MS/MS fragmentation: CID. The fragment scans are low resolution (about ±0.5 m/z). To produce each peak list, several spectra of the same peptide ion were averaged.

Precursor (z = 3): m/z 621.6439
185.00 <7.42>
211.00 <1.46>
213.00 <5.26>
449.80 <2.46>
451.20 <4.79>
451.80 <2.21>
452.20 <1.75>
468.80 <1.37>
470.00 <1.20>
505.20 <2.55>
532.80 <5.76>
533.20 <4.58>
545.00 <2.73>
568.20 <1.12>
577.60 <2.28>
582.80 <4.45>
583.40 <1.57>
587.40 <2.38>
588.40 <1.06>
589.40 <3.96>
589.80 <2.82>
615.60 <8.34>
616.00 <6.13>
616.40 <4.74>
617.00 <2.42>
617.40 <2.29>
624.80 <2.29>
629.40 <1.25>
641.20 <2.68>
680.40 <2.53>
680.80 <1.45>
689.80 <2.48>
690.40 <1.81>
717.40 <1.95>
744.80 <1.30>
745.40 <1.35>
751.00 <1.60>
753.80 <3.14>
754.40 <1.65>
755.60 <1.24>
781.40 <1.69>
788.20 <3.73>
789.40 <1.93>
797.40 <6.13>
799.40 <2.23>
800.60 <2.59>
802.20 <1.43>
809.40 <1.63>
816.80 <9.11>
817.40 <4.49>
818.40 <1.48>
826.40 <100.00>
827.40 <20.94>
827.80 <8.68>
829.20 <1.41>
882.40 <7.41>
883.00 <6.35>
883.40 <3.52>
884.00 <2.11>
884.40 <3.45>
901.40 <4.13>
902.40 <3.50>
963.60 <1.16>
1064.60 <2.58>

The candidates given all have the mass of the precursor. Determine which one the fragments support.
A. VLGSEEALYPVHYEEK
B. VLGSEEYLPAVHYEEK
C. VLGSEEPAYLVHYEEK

The peptide is VLGSEEALYPVHYEEK (A).

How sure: 99%
Labelled peaks: 816.80 [y14-18^2+], 882.40 [y15^2+], 797.40 [y13^2+], 532.80 [y8^2+], 213.00 [b2], 451.20 [y7^2+], 901.40 [y7], 589.40 [y9^2+], 753.80 [y12^2+], 1064.60 [y8], 624.80 [y10^2+], 799.40 [b8]